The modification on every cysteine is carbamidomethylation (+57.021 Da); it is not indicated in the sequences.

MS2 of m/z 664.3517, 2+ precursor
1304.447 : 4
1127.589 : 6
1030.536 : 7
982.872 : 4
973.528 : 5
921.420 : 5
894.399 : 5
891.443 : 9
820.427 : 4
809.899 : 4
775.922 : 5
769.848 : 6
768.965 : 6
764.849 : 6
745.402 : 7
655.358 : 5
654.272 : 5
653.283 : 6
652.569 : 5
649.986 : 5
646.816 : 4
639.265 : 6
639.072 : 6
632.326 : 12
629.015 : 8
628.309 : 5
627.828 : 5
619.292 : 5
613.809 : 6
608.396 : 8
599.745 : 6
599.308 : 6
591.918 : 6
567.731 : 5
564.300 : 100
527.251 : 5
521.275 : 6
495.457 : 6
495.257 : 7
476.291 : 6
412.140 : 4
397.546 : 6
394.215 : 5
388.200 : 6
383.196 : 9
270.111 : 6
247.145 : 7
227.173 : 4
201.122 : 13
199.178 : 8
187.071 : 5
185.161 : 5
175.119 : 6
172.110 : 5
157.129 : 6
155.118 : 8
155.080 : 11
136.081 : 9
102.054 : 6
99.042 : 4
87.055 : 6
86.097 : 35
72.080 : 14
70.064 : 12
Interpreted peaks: 632.326 -> y6, 745.402 -> y7 +I, 973.528 -> y9 +DI, 1030.536 -> y10 +G, 1127.589 -> y11 +P, 564.300 -> y11 2+, 201.122 -> b2 +LS, 599.308 -> y12-NH3 2+, 655.358 -> p-H2O 2+, 70.064 -> imm(P), 86.097 -> imm(L/I), 102.054 -> imm(E)
Candidate: LSPGDIIEIEGGK
Posterior probability: 90%
Could also be: none in contention
Mods: none
Share of listed intensity explained: 40%
Backbone bonds with an ion: 5 of 12
Species: Haloferax mediterranei
Neutral mass: 1326.689 Da
Residues the ladder does not order: L1-S2, D5-I6, E8-K13

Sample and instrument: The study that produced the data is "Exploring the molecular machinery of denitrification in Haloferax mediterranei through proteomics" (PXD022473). Species: Haloferax mediterranei ATCC 33500. Sample details: strain: R-4 (ATCC 33500); material: membrane fraction (detergent micelles); genotype: wild type; treatment: anaerobic with 50 mM nitrate (denitrifying); time: 6 days anaerobic incubation; medium: 20% salt water with 0.5% yeast extract; extract: Triton X-100 solubilised membrane proteins; method: reversed-phase peptide LC, positive ESI QTOF, Auto MS/MS. The proteins had been digested by trypsin. Precursor fragmentation: CID.